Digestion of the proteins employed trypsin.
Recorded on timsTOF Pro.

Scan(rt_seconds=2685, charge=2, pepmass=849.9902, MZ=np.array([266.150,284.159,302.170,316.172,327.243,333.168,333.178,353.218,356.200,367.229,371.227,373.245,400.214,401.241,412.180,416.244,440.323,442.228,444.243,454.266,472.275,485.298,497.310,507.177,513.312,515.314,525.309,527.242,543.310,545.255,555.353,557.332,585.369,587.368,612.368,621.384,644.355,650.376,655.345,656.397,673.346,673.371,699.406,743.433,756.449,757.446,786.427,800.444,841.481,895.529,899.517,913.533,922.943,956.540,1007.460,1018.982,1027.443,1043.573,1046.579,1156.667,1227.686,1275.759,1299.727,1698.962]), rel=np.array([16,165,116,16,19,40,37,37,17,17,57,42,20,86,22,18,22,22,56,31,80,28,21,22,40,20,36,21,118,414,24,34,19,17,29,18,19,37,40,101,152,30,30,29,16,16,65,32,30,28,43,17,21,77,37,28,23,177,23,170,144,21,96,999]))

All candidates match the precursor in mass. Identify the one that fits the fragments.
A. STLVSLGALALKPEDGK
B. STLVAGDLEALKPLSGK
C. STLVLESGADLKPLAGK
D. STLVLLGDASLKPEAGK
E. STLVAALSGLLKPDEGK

Answer: E (STLVAALSGLLKPDEGK). Series b and y, matched ions: 7 for A, 5 for B, 4 for C, 3 for D and 18 for E.

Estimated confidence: 99%
Assigned peaks: 333.178 = y3, 545.255 = y5, 673.346 = y6, 786.427 = y7, 899.517 = y8, 956.540 = y9, 1043.573 = y10, 1156.667 = y11, 1227.686 = y12, 699.406 = y14 2+, 302.170 = b3, 401.241 = b4, 472.275 = b5, 543.310 = b6, 656.397 = b7, 743.433 = b8, 800.444 = b9, 913.533 = b10, 527.242 = y5-H2O, 655.345 = y6-H2O, 284.159 = b3-H2O, 454.266 = b5-H2O, 525.309 = b6-H2O, 895.529 = b10-H2O, 373.245 = a4, 515.314 = a6, 841.481 = prec-NH3 2+, 1698.962 = prec, 371.227 = int. LSGL